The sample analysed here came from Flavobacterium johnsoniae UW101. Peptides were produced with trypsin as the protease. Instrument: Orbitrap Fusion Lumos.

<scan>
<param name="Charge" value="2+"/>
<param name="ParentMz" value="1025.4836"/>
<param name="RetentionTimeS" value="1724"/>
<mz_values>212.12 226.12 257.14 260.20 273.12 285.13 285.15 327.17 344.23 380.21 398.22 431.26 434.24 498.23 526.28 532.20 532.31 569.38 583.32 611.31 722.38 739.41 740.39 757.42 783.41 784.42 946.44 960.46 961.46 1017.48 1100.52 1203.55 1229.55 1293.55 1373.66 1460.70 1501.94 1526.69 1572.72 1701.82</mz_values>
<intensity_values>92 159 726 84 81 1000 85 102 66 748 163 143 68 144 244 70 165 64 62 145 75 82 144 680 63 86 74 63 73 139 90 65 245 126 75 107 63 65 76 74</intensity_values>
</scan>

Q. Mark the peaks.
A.
226.12 → int(PQ)
257.14 → a2
260.20 → y2
273.12 → int(QSG)
285.13 → b2
327.17 → int(PQT)
380.21 → b3-18
398.22 → b3
431.26 → y4
498.23 → int(PQTGN)
526.28 → b4
532.31 → y5
611.31 → int(PQTGNI)
739.41 → y7-18
740.39 → y7-17
757.42 → y7
783.41 → b7
946.44 → b8
1017.48 → b9
1100.52 → b10-64
1203.55 → y11-64
1229.55 → b11-64
1293.55 → b11
1373.66 → y13-64
1460.70 → y14-64

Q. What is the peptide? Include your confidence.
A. HFLQSGLM(diox)AM(ox)EPQTGNIK, probability 90%

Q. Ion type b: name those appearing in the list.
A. b2, b3, b4, b7, b8, b9 and b11.

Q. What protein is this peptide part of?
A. Candidate bifunctional family GT51 beta-glycosyltransferase/PBP transpeptidase (Candidate murein polymerase) Glycosyltransferase family 51 (Fjoh_0889, A5FLJ8), residues 421 to 438.

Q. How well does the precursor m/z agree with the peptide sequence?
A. The m/z calculates to 1025.4902, so the error is -6.5 ppm.